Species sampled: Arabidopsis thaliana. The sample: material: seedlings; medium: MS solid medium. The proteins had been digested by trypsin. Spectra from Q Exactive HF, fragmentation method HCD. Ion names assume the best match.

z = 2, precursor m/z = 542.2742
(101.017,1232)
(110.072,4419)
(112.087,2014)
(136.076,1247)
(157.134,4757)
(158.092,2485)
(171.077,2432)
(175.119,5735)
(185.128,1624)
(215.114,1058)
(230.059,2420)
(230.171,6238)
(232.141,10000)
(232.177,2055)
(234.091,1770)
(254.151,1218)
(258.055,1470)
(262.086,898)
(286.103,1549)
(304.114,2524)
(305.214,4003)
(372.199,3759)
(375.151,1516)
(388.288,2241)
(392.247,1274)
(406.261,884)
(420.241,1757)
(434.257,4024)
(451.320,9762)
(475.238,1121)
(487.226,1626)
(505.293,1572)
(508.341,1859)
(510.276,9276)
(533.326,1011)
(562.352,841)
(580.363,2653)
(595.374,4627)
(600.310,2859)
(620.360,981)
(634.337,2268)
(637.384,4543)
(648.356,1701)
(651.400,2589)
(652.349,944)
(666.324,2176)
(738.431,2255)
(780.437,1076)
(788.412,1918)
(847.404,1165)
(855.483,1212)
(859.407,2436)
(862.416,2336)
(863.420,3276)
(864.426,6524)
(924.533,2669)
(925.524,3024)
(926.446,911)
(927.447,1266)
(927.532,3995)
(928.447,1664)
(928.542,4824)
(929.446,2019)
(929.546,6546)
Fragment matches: [(175.119, "y1 +R"), (232.141, "y2 +G"), (533.326, "b2 +(+304.21)-ID"), (648.356, "b3 +D"), (158.092, "y1-NH3"), (215.114, "y2-NH3"), (372.199, "y4-CH4SO"), (487.226, "y5-CH4SO"), (788.412, "b5-CH4SO"), (620.360, "a3"), (510.276, "prec-CH4SO++"), (112.087, "immonium R-NH3"), (305.214, "intact tag")]
Possible sequences:
1. (+304.21)-IDDM(+15.99)GGR [medium, 70%]
Precursor neutral mass: 1082.534 Da